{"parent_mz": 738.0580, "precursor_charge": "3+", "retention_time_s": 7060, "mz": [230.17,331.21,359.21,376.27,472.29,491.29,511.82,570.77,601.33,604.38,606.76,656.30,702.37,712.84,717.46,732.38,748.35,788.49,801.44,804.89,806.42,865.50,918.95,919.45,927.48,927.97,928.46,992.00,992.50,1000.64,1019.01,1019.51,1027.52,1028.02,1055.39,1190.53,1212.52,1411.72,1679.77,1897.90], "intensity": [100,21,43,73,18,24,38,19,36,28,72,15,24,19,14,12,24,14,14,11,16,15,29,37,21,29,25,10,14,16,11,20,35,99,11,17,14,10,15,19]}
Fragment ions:
| m/z | ion |
|---|---|
| 376.27 | y1 +K(tmt) |
| 491.29 | y2 +D |
| 604.38 | y3 +L |
| 717.46 | y4 +L |
| 788.49 | y5 +A |
| 1000.64 | y7 +VL |
| 1411.72 | y10 +C(cam)ND(na) |
| 806.42 | y12^2 +TV |
| 927.48 | y14^2 +LE |
| 359.21 | b1 +(tmt)-E |
| 472.29 | b2 +L |
| 601.33 | b3 +E |
| 702.37 | b4 +T |
| 801.44 | b5 +V |
| 1212.52 | b8 +C(cam)ND(na) |
| 331.21 | a1 |
| 732.38 | parent-NH3^3 |
| 230.17 | whole tag |
Sequences that fit:
1) (tmt)-ELETVC(cam)NDVLALLDK(tmt), carrying a sodium ion in place of a proton (+21.982 Da) at an undetermined site: 90%
Source protein: 14-3-3 protein eta (Ywhah, P68510); Protein positions: 92-106; Protein's organism: Mus musculus; Measured neutral mass: 2211.152 Da

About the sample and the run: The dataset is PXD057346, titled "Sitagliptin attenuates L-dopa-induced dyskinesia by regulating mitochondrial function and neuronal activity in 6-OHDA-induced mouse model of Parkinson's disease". The sample derives from Mus musculus. Sample conditions: run type: fraction series; material: striatum; mixed conditions: vehicle + L-dopa and sitagliptin + L-dopa; fraction: fraction 03. Digest: trypsin. Spectra were acquired by HCD fragmentation; the instrument was Orbitrap Exploris 240.